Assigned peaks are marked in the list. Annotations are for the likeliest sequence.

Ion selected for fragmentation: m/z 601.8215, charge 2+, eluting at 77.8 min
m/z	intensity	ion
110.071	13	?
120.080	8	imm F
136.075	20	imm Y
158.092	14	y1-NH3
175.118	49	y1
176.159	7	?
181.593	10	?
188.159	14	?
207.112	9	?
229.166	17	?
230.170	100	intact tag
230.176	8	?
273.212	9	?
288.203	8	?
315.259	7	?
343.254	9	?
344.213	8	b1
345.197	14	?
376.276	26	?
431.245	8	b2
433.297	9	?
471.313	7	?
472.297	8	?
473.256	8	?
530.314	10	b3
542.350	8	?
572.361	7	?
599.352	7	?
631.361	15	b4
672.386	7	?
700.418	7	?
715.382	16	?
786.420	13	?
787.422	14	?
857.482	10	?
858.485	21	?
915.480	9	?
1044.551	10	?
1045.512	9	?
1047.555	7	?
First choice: (+229.16)-NSVTYSFR, probability 99%
Molecular formula: C51[13C]4H84N13[15N]O16; Precursor mass error: -0.8 ppm; Intensity explained: 41%; Bonds covered: 5 of 7; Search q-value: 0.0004; Residues whose order the peaks leave open: Y5-F7

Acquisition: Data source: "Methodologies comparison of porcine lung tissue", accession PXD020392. The sample derives from Sus scrofa domesticus. Lung proteins extracted by boiling in SDS/NP-40 lysis buffer, BCA and in-gel quantitation, TMT 11-plex labelling, peptide fractionation, Orbitrap LC-MS with MS2, SPS-MS3 or RTS-MS3 acquisition. Recorded for this sample: material: lung tissue; tmt mix: control and hydrogen sulfide inhalation lung samples; fraction: fraction 4. The proteins were cleaved with trypsin. Recorded with HCD fragmentation (instrument: Orbitrap Fusion Lumos).